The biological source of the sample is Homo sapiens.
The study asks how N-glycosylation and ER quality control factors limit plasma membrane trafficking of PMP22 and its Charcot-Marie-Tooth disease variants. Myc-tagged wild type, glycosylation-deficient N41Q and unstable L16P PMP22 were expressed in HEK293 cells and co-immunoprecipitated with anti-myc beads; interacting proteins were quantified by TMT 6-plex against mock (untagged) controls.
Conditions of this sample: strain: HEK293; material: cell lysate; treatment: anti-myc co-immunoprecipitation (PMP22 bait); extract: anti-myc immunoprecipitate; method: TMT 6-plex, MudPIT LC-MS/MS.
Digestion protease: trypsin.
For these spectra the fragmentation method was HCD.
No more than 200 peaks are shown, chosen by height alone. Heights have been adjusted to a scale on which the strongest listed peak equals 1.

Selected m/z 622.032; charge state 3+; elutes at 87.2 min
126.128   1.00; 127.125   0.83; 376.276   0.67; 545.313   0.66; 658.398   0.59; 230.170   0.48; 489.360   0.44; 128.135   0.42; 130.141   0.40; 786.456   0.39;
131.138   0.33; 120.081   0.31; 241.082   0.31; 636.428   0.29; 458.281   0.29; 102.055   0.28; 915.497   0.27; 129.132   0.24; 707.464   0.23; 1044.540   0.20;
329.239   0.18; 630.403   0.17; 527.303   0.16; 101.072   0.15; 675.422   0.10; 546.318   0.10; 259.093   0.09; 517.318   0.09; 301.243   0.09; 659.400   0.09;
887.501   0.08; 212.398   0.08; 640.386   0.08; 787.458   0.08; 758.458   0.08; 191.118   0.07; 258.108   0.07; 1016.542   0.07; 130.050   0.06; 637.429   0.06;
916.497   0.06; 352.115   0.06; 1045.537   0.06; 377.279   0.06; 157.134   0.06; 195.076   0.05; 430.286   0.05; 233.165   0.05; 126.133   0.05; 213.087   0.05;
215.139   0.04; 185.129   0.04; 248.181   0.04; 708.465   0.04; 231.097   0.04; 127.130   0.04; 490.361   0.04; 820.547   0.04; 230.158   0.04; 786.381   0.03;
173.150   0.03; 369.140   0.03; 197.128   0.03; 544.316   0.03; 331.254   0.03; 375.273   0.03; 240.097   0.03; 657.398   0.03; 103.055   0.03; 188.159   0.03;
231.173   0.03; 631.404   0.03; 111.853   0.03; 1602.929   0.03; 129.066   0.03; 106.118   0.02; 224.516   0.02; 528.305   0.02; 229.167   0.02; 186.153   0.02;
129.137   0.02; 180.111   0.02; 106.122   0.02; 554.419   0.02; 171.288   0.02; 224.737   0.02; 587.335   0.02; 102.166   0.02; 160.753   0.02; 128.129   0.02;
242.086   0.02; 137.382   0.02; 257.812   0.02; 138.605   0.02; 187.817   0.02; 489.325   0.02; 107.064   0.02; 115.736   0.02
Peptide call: [TMT6plex]-VESLQEEIAFLK[TMT6plex] (99%)
PTMs: a TMT 6/10/11-plex tag on the N-terminus and a TMT 6/10/11-plex tag on K12; Elemental formula: C80[13C]8H144N16[15N]2O25; Matched intensity: 89%; Bond coverage: 11 of 11; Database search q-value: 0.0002; Order not fixed by the main ion series: none
Peak labels: 101.072 is Imm-Q, 102.055 is Imm-E, 120.081 is Imm-F, 126.128 is reporter, 126.133 is reporter, 127.125 is reporter, 127.130 is reporter, 128.129 is reporter, 128.135 is reporter, 129.132 is reporter, 129.137 is reporter, 130.141 is reporter, 131.138 is reporter, 157.134 is int(IA-28), 185.129 is int(IA), 230.170 is cleaved tag, 231.097 is int(EE-28), 231.173 is cleaved tag 13C, 240.097 is int(QE-18), 241.082 is int(EE-18), 242.086 is int(EE-18) 13C, 258.108 is int(QE), 259.093 is int(EE), 301.243 is a1, 329.239 is b1, 376.276 is y1, 377.279 is y1 13C, 430.286 is a2, 458.281 is b2, 489.360 is y2, 490.361 is y2 13C, 517.318 is a3, 527.303 is b3-18, 528.305 is b3-18 13C, 545.313 is b3, 546.318 is b3 13C, 630.403 is a4, 631.404 is a4 13C, 636.428 is y3, 637.429 is y3 13C, 640.386 is b4-18, 658.398 is b4, 659.400 is b4 13C, 707.464 is y4, 708.465 is y4 13C, 758.458 is a5, 786.456 is b5, 787.458 is b5 13C, 820.547 is y5, 887.501 is a6, 915.497 is b6, 916.497 is b6 13C, 1016.542 is a7, 1044.540 is b7, 1045.537 is b7 13C